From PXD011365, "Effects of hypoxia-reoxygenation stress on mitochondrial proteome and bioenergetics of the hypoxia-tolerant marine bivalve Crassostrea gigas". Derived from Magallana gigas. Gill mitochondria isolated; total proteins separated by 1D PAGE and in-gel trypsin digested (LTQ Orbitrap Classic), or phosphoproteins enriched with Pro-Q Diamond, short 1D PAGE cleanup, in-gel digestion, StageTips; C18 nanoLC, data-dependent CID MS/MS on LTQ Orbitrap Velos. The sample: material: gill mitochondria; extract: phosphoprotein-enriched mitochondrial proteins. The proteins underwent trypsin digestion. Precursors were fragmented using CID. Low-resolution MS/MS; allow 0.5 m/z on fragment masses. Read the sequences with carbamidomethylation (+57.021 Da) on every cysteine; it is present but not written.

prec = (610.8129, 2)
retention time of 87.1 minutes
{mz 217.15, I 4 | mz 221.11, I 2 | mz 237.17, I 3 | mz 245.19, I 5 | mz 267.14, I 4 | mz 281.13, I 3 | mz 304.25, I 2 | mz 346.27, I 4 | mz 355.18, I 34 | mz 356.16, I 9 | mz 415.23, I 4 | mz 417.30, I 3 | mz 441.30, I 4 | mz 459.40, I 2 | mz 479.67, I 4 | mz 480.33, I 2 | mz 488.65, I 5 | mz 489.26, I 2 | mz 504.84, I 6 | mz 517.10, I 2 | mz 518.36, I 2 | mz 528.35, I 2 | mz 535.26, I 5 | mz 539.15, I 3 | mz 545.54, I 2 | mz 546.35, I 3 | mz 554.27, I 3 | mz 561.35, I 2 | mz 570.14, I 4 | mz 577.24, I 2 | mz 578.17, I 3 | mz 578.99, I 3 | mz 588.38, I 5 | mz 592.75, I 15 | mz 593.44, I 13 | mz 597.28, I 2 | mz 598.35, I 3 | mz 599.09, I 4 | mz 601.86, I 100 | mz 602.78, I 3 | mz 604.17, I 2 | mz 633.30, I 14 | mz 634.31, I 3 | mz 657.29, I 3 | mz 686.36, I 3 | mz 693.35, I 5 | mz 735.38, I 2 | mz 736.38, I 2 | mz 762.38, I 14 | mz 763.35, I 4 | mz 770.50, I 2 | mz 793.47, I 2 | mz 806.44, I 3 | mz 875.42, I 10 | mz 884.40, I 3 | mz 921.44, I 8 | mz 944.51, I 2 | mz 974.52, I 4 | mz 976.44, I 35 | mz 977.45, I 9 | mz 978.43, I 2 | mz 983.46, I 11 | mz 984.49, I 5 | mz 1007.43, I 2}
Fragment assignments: y2 (304.25), y3 (417.30), y4 (546.35), y5 (633.30), y6 (762.38), y7 (875.42), y8 (976.44), y9^2 (554.27), b2 (245.19), b3 (346.27), b5 (588.38), b4-H2O (441.30), b6-H2O (657.29), a2 (217.15), precursor-H2O^2 (601.86), y5+i (634.31), y6+i (763.35), y8+i (977.45)
ID: IMTLESELER
P(correct): 99%
Lower-ranked matches: none in contention
Mods: none; Elemental formula: C51H89N13O19S; Calculated mass: 1219.6118 Da; Neutral mass: 1219.611 Da